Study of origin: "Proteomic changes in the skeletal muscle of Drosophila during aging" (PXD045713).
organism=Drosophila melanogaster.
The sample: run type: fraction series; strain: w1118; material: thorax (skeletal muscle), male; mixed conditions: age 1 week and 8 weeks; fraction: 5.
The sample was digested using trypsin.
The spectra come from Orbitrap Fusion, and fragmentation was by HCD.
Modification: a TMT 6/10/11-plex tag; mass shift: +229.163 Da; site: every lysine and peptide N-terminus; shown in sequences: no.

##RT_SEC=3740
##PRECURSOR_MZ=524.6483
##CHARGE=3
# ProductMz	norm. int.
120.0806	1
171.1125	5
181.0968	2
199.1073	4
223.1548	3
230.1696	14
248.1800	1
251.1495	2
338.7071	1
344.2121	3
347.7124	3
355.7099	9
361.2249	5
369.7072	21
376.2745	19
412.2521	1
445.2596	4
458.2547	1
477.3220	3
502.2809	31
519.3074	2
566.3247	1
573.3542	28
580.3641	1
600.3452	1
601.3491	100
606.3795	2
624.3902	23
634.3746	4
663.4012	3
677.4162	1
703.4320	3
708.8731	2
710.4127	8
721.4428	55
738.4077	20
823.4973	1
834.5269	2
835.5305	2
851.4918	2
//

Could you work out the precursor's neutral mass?
1570.923 Da, obtained as 3 × (m/z − 1.00728).

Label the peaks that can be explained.
- y1, 376.2745
- y3, 624.3902
- y4, 721.4428
- y4++, 361.2249
- y5, 834.5269
- b1, 344.2121
- b2, 445.2596
- b3, 502.2809
- b4, 601.3491
- b5, 738.4077
- b5++, 369.7072
- b6, 851.4918
- y3-H2O, 606.3795
- y4-H2O, 703.4320
- a4, 573.3542
- a5, 710.4127
- a6, 823.4973
- int(PT-CO), 171.1125
- int(PT-H2O), 181.0968
- int(PT), 199.1073
- int(HL-CO), 223.1548
- int(HL), 251.1495
- imm F, 120.0806
- cleaved tag, 230.1696
- y5 isotope, 835.5305

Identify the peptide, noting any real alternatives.
NTGVHLPTFK
P(correct): 99%